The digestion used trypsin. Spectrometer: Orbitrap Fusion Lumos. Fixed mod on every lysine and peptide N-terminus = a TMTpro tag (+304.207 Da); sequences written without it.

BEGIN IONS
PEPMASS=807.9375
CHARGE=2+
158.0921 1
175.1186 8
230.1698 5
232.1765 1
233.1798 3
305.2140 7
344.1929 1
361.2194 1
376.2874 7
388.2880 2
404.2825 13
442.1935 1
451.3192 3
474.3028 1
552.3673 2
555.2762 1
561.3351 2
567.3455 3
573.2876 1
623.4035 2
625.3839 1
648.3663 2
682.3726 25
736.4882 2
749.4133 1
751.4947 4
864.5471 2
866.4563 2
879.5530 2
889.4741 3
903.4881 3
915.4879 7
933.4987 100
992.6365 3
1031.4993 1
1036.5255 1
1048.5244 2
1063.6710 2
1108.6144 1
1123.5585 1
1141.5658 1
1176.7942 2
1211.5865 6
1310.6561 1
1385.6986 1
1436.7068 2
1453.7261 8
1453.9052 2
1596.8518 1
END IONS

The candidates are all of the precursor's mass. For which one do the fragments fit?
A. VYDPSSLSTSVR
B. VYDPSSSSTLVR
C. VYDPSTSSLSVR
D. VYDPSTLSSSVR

Answer: C
Per candidate, the matched b and y ions number 10 for A, 9 for B, 14 for C and 11 for D.

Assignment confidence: 99%
Assignments: 158.0921 is y1-NH3, 175.1186 is y1, 305.2140 is tag ion, 344.1929 is y3-NH3, 361.2194 is y3, 376.2874 is a1, 404.2825 is b1, 474.3028 is y4, 561.3351 is y5, 567.3455 is b2, 573.2876 is internal PSTSSL, 648.3663 is y6, 682.3726 is b3, 749.4133 is y7, 866.4563 is b5, 915.4879 is y9-H2O, 933.4987 is y9, 1031.4993 is y10-NH3, 1036.5255 is b7-H2O, 1048.5244 is y10, 1123.5585 is b8-H2O, 1141.5658 is b8, 1211.5865 is y11